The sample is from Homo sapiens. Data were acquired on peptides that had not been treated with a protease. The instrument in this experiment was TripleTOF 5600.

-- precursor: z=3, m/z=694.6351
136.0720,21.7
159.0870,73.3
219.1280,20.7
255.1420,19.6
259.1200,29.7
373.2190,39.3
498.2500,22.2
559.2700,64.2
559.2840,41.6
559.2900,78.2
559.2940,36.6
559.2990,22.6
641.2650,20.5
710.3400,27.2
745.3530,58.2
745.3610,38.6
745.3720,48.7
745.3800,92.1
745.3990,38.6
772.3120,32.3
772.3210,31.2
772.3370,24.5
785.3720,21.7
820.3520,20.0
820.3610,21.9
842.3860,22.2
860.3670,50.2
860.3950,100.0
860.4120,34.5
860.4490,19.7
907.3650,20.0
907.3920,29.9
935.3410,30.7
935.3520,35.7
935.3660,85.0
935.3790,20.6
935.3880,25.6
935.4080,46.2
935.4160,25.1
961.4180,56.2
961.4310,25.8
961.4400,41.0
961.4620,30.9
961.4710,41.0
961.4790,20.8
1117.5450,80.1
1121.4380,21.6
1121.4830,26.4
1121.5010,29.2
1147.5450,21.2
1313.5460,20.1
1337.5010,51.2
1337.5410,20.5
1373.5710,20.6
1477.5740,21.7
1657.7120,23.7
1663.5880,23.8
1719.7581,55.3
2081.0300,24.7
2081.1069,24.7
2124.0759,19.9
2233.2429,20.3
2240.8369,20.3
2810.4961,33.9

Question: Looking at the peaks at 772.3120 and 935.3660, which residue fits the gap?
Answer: For a gap of 163.0540, the match is tyrosine (Y), with residue mass 163.0633.

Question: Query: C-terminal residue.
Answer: Arginine, symbol R.

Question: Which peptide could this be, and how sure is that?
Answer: DPAHGYMYWTDWGETPR (confident)

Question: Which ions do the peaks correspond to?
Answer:
373.2190,y(3)+
559.2840,y(5)+
745.3610,y(6)+
860.3950,y(7)+
961.4400,y(8)+
1147.5450,y(9)+
935.4080,y(15)++
641.2650,b(6)+
772.3120,b(7)+
935.3660,b(8)+
1121.4380,b(9)+
1337.5410,b(11)+
255.1420,y(2)-NH3+
842.3860,y(7)-H2O+

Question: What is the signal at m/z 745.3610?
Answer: For m/z 745.3610, the assignment is y(6)+: the last 6 residues (WGETPR), charge 1+.

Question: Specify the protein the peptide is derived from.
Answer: Low-density lipoprotein receptor-related protein 5 (LRP5, O75197), residues 159 to 175.

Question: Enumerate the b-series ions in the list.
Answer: b6, b7, b8, b9 and b11.

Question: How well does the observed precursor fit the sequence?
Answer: Compared with the calculated m/z (694.6319), the error amounts to +4.7 ppm.